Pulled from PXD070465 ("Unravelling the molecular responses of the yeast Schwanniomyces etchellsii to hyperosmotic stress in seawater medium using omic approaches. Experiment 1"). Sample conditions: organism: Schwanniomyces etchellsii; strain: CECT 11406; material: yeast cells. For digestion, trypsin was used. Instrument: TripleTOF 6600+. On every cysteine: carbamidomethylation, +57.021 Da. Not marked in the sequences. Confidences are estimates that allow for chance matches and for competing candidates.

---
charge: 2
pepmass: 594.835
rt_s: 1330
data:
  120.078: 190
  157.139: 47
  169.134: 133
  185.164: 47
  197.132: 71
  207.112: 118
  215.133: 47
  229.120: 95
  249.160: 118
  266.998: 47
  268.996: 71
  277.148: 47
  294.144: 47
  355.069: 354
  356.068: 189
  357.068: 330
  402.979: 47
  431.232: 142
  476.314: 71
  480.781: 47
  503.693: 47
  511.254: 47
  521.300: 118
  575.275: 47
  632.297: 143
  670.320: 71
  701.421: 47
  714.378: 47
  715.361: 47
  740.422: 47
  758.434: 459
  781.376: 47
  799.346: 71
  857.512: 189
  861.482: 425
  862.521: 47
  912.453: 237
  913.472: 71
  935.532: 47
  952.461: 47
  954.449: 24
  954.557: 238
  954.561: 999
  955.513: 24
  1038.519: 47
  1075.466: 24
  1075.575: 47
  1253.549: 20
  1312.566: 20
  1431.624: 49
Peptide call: FSPVGSPGSLLK
Posterior probability: 0.99
Mods: none
Molecular formula: C55H89N13O16
Share of listed intensity explained: 39%
Cleavages seen: 6 of 11
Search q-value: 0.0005
Order not fixed by the main ion series: P7-K12
Ions assigned: y7 701.42, y8 758.43, y9 857.51, y10 954.56, y11++ 521.30, b4 431.23, b6 575.28, y8-H2O 740.42, a2 207.11, immonium F 120.08